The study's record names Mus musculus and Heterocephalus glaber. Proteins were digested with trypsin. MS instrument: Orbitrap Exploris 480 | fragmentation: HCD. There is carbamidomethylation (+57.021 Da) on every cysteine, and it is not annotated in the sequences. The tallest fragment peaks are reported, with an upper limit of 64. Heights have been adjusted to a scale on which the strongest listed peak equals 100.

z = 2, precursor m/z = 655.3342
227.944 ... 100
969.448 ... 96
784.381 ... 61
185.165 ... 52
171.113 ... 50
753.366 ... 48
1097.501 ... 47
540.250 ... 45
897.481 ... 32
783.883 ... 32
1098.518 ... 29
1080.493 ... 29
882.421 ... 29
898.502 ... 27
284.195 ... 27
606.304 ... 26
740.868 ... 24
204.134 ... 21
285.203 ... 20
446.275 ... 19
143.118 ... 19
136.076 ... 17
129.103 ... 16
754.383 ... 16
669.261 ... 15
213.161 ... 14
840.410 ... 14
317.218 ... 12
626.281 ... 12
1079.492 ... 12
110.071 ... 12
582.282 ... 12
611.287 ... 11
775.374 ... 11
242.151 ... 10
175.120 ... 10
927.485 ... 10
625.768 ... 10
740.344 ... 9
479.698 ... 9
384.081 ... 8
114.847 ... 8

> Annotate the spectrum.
{"y1": 175.120, "a2": 185.165, "b2": 213.161, "y4": 446.275, "y9-H2O 2+": 540.250, "y5": 606.304, "y6": 753.366, "y7": 882.421, "y8": 969.448, "y9-H2O": 1079.492, "y9-NH3": 1080.493, "y9": 1097.501}

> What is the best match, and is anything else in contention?
1) VLQSEFCTAVR (prob. 99%)